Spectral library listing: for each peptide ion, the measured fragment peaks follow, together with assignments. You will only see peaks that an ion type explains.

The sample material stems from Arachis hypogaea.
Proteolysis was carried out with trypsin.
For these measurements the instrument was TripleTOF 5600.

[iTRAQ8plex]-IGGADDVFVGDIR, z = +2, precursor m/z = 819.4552
175.121 16 y1
288.205 100 y2
390.296 5 a1
403.230 6 y3
418.293 35 b1
460.257 7 y4
475.321 7 b2
706.394 8 y6
718.412 7 b5
805.440 13 a6
805.470 18 y7
833.426 10 b6
920.492 14 y8
932.491 6 b7
1079.574 9 b8
1220.586 43 y12
1350.677 28 b11
Estimated confidence: 99%

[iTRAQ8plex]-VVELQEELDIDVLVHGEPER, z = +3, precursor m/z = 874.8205
110.072 25 imm(H)
175.120 28 y1
195.090 17 int(HG)
227.105 15 int(EP)
229.119 16 int(VE)
241.083 15 int(EE-H2O)
259.092 21 int(EE)
305.211 18 whole tag
328.189 14 int(IDV)
384.191 23 y3-NH3
401.218 45 y3
404.285 100 b1
503.350 37 b2
530.255 12 y4
587.282 60 y5
632.396 86 b3
724.339 99 y6
745.471 48 b4
823.415 39 y7
936.502 33 y8
1002.579 11 b6
1035.566 22 y9
1131.632 14 b7
1150.580 39 y10
1244.699 16 b8
1263.645 17 y11
1359.723 18 b9
1378.696 24 y12
Estimated confidence: 99%

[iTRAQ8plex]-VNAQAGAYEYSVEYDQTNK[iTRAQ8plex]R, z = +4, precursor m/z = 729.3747
136.076 100 imm(Y)
175.122 21 y1
187.108 19 int(SV)
293.112 30 int(YE)
404.284 49 b1
475.781 17 y5^2
518.316 67 b2
561.376 13 a3
571.344 11 b3-H2O
589.360 34 b3
717.417 44 b4
788.465 32 b5
822.498 13 y4
828.445 24 b6-NH3
845.479 60 b6
916.508 45 b7
933.529 13 y5-NH3
950.577 32 y5
1079.571 28 b8
1228.636 19 y7
1357.694 23 y8
1543.818 47 y10
1706.864 43 y11
Estimated confidence: 99%